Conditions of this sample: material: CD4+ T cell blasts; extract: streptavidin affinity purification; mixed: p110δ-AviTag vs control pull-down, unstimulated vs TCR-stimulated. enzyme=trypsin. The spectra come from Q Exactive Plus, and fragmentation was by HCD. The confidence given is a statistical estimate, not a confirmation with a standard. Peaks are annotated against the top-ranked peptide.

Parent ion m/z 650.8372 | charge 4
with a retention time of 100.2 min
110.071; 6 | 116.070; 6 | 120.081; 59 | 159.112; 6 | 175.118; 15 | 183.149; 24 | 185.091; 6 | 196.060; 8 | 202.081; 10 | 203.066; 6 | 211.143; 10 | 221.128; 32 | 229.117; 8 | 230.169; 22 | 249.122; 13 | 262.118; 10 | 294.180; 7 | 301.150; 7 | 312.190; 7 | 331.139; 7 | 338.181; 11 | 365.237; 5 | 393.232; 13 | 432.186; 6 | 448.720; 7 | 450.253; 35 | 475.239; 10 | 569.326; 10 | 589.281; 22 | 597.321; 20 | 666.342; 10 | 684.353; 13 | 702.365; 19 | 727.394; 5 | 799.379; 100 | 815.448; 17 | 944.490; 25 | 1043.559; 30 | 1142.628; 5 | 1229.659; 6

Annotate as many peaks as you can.
b5 = 799.379, immonium F = 120.081, b2 = 450.253, int(TF-CO) = 221.128, y8 = 1043.559, y7 = 944.490, int(PL-CO) = 183.149, y4 = 589.281, tag ion = 230.169, b3 = 597.321, y5 = 702.365, y6 = 815.448, y1 = 175.118, b4 = 684.353, int(TF) = 249.122, b1 = 393.232, y2 = 338.181, int(NS) = 202.081, int(PL) = 211.143, a3 = 569.326, int(FN) = 262.118, b4-H2O = 666.342, y3 = 475.239, int(VE) = 229.117, int(PLT-H2O) = 294.180, int(NSV) = 301.150, int(PLT) = 312.190, y10 = 1229.659, int(SD) = 203.066, immonium H = 110.071, a1 = 365.237, y9 = 1142.628

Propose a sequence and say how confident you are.
(+229.16)-YGFSDPLTFNSVVELINHYR
Estimated confidence: 0.99
Runners-up: nothing close

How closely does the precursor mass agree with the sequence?
Compared with the calculated m/z (650.8391), the error amounts to -3.0 ppm.